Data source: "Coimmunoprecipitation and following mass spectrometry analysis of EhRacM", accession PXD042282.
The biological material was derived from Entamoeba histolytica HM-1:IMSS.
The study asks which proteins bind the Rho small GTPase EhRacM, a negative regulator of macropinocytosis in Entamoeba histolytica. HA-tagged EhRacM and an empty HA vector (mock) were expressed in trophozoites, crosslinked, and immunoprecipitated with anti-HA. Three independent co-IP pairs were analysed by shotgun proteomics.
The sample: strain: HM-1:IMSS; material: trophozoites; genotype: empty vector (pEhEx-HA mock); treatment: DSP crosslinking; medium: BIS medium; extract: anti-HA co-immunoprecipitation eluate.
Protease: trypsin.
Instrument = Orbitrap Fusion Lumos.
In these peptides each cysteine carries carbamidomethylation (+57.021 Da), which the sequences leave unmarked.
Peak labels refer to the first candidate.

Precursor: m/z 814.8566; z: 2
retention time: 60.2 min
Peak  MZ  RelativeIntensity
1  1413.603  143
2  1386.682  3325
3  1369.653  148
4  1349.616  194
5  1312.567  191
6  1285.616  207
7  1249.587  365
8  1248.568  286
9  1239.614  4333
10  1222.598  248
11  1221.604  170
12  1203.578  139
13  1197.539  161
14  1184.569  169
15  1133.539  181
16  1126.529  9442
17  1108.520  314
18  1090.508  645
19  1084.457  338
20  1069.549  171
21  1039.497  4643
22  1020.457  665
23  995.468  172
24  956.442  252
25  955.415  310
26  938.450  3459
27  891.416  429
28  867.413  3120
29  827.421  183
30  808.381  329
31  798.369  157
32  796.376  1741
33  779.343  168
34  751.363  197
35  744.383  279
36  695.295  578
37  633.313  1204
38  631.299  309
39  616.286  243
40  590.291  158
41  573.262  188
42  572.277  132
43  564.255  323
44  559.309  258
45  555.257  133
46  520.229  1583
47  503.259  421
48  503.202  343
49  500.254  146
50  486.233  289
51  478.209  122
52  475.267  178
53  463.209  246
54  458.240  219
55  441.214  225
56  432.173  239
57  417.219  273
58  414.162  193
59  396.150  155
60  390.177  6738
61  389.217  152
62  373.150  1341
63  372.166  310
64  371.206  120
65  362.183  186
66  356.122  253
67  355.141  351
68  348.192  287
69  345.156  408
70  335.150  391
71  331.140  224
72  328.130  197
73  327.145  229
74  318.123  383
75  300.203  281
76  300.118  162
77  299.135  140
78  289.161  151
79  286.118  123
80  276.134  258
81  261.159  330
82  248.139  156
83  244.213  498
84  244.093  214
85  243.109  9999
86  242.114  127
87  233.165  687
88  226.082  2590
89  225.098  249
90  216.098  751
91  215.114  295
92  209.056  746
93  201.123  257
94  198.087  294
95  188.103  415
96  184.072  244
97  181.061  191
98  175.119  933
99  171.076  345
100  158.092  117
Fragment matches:
mz,ion
158.092,y1-NH3
175.119,y1
188.103,a2
198.087,b2-H2O
216.098,b2
289.161,y2
299.135,b3-H2O
300.118,b3-NH3
414.162,b4-H2O
417.219,y3
432.173,b4
478.209,y7^2
500.254,y4-CH4SO
564.255,y4
631.299,y5-CH4SO
695.295,y5
744.383,y6-CH4SO
808.381,y6
891.416,y7-CH4SO
955.415,y7
1020.457,y8-CH4SO
1084.457,y8
1133.539,y9-CH4SO
1197.539,y9
1248.568,y10-CH4SO
1312.567,y10
1349.616,y11-CH4SO
1413.603,y11
Putative peptide: NTTDLEM(ox)IMM(ox)QNR - strong
Monoisotopic mass: 1627.7004 Da; Backbone bonds with an ion: 11 of 12; Measured neutral mass: 1627.699 Da; Order not shown by the fragments: N1-T2
Apparently also in the isolation window: NQFISTAAYLGQCR [z=2] - b2 243.109, y2 335.150, b3 390.177, y3 463.209, b4 503.259, y4 520.229, b5 590.291, y5 633.313, y6 796.376, y7 867.413, y8 938.450, y9 1039.497, y10 1126.529, y11 1239.614, y12 1386.682